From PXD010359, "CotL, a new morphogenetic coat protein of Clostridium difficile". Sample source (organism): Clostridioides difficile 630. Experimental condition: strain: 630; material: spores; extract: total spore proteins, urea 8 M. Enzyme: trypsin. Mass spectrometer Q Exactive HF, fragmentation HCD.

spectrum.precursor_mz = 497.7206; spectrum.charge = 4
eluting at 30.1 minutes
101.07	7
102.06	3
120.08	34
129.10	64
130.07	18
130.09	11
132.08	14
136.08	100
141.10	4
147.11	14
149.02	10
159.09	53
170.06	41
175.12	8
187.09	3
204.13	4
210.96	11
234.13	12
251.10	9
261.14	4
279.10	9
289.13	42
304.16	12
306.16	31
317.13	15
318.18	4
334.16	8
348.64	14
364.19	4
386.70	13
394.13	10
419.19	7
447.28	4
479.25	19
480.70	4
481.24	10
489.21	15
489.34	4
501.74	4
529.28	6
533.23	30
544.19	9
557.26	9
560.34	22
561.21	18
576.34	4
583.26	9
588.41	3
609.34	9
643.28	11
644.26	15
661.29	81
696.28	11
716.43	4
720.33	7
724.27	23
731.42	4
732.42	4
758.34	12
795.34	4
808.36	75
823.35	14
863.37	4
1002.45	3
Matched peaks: no ion series assigned
Best match: no confident match